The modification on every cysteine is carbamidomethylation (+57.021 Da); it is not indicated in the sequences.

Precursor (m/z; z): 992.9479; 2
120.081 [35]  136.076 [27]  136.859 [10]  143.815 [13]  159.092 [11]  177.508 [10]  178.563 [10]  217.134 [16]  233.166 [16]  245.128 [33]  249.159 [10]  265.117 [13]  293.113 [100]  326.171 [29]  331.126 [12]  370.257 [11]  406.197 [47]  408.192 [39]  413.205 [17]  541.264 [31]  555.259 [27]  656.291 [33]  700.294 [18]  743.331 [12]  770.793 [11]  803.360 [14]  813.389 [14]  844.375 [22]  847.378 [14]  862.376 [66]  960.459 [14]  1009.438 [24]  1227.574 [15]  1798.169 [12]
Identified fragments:
y(8)	862.376
y(9)	1009.438
b(2)	293.113
b(3)	406.197
b(6)	813.389
y(8)-H2O	844.375
a(2)	265.117
internal PF-CO	217.134
internal PF	245.128
internal PLD	326.171
internal DSQ	331.126
internal YPF	408.192
internal PLDS	413.205
internal PLDSQ	541.264
internal PFYF	555.259
internal PLDSQD	656.291
immonium F	120.081
immonium Y	136.076
Interpretation: YELYPFYFPLDSQDST
Match confidence: 90%
Also possible: none in contention
Molecular formula: C95H125N17O30
Monoisotopic mass: 1983.8778 Da
Precursor mass error: +1.7 ppm
Matched intensity: 74%
Bonds covered: 5 of 15
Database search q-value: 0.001
Specificity: one end was not made by the enzyme

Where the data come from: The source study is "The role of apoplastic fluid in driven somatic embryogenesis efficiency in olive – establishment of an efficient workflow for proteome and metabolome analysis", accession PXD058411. The sample is from Olea europaea subsp. europaea. The sample: strain: cultivar Galega vulgar, embryogenic line; material: conditioned culture medium (secretome). Enzymatic digestion was performed using trypsin. Instrument used: Orbitrap Exploris 240.